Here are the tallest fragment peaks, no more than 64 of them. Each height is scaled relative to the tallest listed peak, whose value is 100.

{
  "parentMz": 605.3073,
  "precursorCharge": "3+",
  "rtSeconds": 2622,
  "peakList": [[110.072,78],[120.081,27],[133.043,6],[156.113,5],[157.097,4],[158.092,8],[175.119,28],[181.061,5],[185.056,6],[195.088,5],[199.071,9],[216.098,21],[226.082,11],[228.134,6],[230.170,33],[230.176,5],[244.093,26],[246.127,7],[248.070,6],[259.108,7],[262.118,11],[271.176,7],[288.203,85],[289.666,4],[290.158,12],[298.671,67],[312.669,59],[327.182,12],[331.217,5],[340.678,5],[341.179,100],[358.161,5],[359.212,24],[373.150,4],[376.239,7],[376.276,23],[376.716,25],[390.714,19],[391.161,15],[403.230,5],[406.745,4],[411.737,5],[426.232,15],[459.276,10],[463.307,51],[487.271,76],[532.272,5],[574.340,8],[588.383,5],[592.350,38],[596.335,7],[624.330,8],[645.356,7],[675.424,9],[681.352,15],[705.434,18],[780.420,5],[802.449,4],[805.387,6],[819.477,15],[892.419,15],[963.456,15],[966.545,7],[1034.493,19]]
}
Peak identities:
ion	m/z
y1 +R	175.12
y2 +L	288.20
y3 +D	403.23
y4 +E	532.27
y5 +L	645.36
y6 +C[+57.0215]	805.39
y7 +S	892.42
y8 +A	963.46
y9 +A	1034.49
b1 +[+229.1629]-E	359.21
b2 +Q	487.27
b3 +H	624.33
b3^2	312.67
b4 +G	681.35
b4^2	341.18
b5 +V	780.42
b5^2	390.71
b6^2 +A	426.23
y1-NH3	158.09
y2-NH3	271.18
a1	331.22
a2	459.28
a3	596.34
int. GV	157.10
int. HG	195.09
int. GVA	228.13
int. SC[+57.0215]	248.07
int. LED	358.16
imm H	110.07
imm C(cam)	133.04
cleaved tag	230.17
Best candidate: [+229.1629]-EQHGVAASC[+57.0215]LEDLR (99%)
PTMs: a TMT 6/10/11-plex tag on the N-terminus and carbamidomethylation on C9; Chemical formula: C72[13C]4H125N22[15N]O26S; Error: +0.5 ppm; Cleavages seen: 13 of 13; Protein match: DNA fragmentation factor subunit alpha (DFFA, O00273); Position in protein: 30-43; Neutral mass: 1812.900 Da; Order taken from the database: none

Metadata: The sample was obtained from Homo sapiens. Conditions of this sample: run type: fraction series; material: cells; fraction: 1. Digestion enzyme: trypsin. Spectra were recorded on Q Exactive HF using HCD fragmentation.